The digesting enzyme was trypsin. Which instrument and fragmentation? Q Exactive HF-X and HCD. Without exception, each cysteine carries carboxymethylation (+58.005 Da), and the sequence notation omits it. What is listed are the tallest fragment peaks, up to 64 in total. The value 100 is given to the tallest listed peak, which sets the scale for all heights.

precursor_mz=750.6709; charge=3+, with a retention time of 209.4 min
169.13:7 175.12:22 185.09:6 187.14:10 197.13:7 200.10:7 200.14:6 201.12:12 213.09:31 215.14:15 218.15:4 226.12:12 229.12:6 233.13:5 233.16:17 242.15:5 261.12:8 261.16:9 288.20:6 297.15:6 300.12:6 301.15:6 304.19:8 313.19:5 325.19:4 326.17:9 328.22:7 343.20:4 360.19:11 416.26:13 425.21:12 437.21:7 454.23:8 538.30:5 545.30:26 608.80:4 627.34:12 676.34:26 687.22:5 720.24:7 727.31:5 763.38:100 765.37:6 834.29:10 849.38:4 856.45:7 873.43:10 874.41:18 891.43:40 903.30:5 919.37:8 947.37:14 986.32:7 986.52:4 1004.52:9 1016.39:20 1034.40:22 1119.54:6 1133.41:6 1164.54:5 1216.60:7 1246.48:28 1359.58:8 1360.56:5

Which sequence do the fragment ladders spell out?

At charge 3+, a precursor m/z of 750.6709 gives a neutral mass of 2248.991 Da.

Stepping through the y ions from the C-terminus, beginning from water plus a proton (19.018):
y1 175.12: +156.10 = R
y2 288.20: +113.08 = L/I
y3 416.26: +128.06 = Q
y4 545.30: +129.04 = E
y5 676.34: +131.04 = M
y6 763.38: +87.04 = S
y7 891.43: +128.05 = Q
y8 1004.52: +113.09 = L/I
y9 1119.54: +115.02 = D
y10 1216.60: +97.06 = P
MH+ exceeds the last y ion by 1033.40, corresponding to an unassigned stretch

b series, read from the N-terminus, starting from a proton (1.007):
b2 261.16: +260.15 = tentatively F + L/I, order unknown
b ion 720.24: +459.08 = an unassigned stretch
b ion 834.29: +114.05 = possibly N, or G + G
b ion 947.37: +113.08 = L/I
b ion 1034.40: +87.03 = S
b ion 1246.48: +212.08 = tentatively D + P, order unknown
b ion 1359.58: +113.10 = L/I

From these steps alone: <260.15><459.08><114.05>LSPDLQSMEQLR. Mass does not tell L from I, so L stands for either.

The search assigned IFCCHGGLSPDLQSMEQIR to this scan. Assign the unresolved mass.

260.15 Da is IF, whose residues add up to 260.152.
459.08 Da is C(+58.01)C(+58.01)H, whose residues add up to 459.088.
114.05 Da is GG, whose residues add up to 114.043.
The peptide's calculated mass is 2248.992 Da.

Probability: 99%
What each peak is: 175.12 -> y1 +R | 288.20 -> y2 +I | 416.26 -> y3 +Q | 545.30 -> y4 +E | 676.34 -> y5 +M | 763.38 -> y6 +S | 891.43 -> y7 +Q | 1004.52 -> y8 +L | 1119.54 -> y9 +D | 1216.60 -> y10 +P | 608.80 -> y10(2+) | 261.16 -> b2 +IF | 720.24 -> b5 +CCH | 834.29 -> b7 +GG | 947.37 -> b8 +L | 1034.40 -> b9 +S | 1246.48 -> b11 +PD | 1359.58 -> b12 +L | 873.43 -> y7-18 | 874.41 -> y7-17 | 437.21 -> y7-18(2+) | 1016.39 -> b9-18 | 233.16 -> a2 | 919.37 -> a8 | 185.09 -> int SP | 201.12 -> int LS | 213.09 -> int PD | 229.12 -> int DL | 242.15 -> int LQ | 300.12 -> int SPD | 326.17 -> int PDL | 454.23 -> int PDLQ